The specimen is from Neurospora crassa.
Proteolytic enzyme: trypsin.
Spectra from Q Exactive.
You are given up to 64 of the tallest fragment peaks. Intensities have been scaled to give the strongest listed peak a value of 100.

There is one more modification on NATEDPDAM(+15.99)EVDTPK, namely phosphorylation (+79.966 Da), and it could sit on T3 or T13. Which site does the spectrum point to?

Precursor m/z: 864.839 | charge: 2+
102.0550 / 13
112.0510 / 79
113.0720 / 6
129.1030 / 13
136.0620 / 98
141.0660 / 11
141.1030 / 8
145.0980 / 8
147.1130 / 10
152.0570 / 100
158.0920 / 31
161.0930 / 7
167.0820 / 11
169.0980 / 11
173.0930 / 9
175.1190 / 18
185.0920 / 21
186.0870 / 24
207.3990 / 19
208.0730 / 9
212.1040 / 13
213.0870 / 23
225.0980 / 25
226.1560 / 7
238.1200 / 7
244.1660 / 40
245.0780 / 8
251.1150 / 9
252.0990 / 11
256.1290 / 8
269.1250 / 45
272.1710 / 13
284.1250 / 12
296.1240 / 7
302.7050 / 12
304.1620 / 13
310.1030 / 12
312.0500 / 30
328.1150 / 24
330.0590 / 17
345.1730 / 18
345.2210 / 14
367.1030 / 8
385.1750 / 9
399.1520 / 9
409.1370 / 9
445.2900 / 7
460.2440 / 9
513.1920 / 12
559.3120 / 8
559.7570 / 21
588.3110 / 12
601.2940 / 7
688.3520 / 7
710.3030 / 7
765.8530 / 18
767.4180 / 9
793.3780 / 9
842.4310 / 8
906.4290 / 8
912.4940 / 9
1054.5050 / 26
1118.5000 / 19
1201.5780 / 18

T3 is the site: NAT(+79.97)EDPDAM(+15.99)EVDTPK. Fits T3, not T13: y4 at 460.2440, y10++ at 559.7570 and y10 at 1118.5000.

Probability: 0.99
Fragment annotation: b3-H3PO4 (269.1250), y2 (244.1660), a2 (158.0920), y10-CH4SO (1054.5050), b2 (186.0870), internal DPD (328.1150), y10++ (559.7570), y10 (1118.5000), y1-H2O (129.1030), imm E (102.0550), internal PDA (284.1250), b5-H3PO4 (513.1920), y1 (147.1130), internal DPDA (399.1520), y4 (460.2440), b3 (367.1030), y8 (906.4290), y8-CH4SO (842.4310), y5 (559.3120), y6 (688.3520), y2-H2O (226.1560)